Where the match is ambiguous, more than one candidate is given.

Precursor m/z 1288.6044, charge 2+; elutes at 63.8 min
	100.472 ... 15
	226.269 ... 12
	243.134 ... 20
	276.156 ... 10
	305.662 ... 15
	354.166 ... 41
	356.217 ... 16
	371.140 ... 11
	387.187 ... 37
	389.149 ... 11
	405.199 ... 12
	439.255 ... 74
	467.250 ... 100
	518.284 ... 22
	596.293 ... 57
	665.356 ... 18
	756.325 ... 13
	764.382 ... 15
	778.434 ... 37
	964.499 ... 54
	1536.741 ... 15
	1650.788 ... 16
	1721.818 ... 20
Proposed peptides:
  (pyro)-QELIEC(cam)VANSDEQLGELFLEEK | confident
Mods: cyclisation to pyroglutamate on the N-terminus and carbamidomethylation on C6
Molecular formula: C111H174N26O42S
Theoretical neutral mass: 2575.2000 Da
Explained intensity: 91%
Bonds covered: 13 of 21
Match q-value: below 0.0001
From protein: Elongation factor G, mitochondrial (Gfm1, Q8K0D5)
Residues: 252-273
Annotation:
243.134: internal EL
276.156: y(2)
354.166: b(3)
356.217: internal ELI
371.140: internal EC(cam)V-H2O
387.187: y(3)-H2O
389.149: internal EC(cam)V
405.199: y(3)
439.255: a(4)
467.250: b(4)
518.284: y(4)
596.293: b(5)
665.356: y(5)
756.325: b(6)
778.434: y(6)
964.499: y(8)
1536.741: y(13)
1650.788: y(14)
1721.818: y(15)

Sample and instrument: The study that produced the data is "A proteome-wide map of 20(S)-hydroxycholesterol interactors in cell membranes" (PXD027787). The sample under study is from Mus musculus. Conditions of this sample: strain: NIH3T3; material: cell lysate; extract: biotinylated 20(S)-hydroxycholesterol probe pulldown. enzyme=trypsin. MS/MS fragmentation: HCD.